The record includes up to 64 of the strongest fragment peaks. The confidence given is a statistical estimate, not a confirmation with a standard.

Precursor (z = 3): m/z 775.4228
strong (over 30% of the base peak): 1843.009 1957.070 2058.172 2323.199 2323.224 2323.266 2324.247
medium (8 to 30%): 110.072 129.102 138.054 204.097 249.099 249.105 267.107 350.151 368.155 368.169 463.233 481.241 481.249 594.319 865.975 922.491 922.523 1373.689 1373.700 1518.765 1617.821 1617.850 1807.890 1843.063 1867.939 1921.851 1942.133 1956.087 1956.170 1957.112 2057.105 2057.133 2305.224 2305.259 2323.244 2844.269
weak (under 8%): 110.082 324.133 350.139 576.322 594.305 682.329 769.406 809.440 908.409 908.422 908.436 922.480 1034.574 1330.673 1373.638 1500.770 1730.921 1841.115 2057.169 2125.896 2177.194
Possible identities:
1. [Acetyl]-SHTILLVQPTKRPEGRTYAD (0.90)
Chemical formula: C102H166N30O32 | Calculated monoisotopic mass: 2323.2284 Da | Precursor error: +7.8 ppm | Cleavages seen: 9 of 19 | From protein: Enhancer of rudimentary homolog (ERH, P84090) | Location: 2-21 | Residues the ladder does not order: S1-H2, Q8-R12, P13-E14, G15-T17, Y18-D20
What each peak is: 682.329: y6, 908.409: y8, 1518.765: y13, 1617.821: y14, 1730.921: y15, 865.975: y15^2, 922.491: y16^2, 1957.070: y17, 2058.172: y18, 267.107: b2, 368.155: b3, 481.241: b4, 594.319: b5, 1957.112: b17, 350.139: y3-18, 1373.689: y12-17, 1500.770: y13-18, 2177.194: y19-18, 249.099: b2-18, 350.151: b3-18, 463.233: b4-18, 576.322: b5-18, 769.406: precursor-18^3, 2324.247: precursor, 110.072: imm. H

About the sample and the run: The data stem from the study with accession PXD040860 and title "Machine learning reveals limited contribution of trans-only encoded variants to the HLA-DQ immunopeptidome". organism=Homo sapiens. Recorded for this sample: run type: fraction series; strain: IHW09084; material: HLA-homozygous B lymphoblastoid cells; medium: RPMI with 15% fetal bovine serum and sodium pyruvate; extract: HLA-DQ-bound peptides (SPVL3 antibody affinity eluate); fraction: RP-HPLC fraction 20. Sample preparation did not include digestion with a protease. Spectra were acquired on TripleTOF 5600.